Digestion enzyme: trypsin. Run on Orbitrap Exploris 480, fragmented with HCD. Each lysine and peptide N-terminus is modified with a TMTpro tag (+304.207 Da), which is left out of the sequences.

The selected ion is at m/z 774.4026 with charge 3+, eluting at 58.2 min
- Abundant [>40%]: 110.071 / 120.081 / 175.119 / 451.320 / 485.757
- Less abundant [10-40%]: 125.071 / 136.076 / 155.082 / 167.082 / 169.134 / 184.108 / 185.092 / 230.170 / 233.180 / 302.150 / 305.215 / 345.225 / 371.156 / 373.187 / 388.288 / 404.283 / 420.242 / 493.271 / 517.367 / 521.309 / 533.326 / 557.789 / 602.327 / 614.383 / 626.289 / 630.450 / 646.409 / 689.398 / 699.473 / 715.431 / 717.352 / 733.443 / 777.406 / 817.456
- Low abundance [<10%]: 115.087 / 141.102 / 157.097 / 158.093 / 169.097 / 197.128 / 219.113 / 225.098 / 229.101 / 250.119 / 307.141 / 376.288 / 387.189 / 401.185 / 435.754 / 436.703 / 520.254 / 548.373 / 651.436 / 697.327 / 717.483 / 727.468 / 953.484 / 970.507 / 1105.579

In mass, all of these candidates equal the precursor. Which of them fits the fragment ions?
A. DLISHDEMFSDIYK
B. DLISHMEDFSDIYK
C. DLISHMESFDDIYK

Best fit: A

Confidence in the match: very strong, 99%
Peaks accounted for: immonium H (110.071), immonium F (120.081), immonium Y (136.076), cleaved tag (305.215), b1 (420.242), b5(2+) (435.754), y1 (451.320), b6(2+) (493.271), b2 (533.326), b7(2+) (557.789), y2 (614.383), b3 (646.409), b4-H2O (715.431), y9-H2O(2+) (717.352), y3 (727.468), b4 (733.443)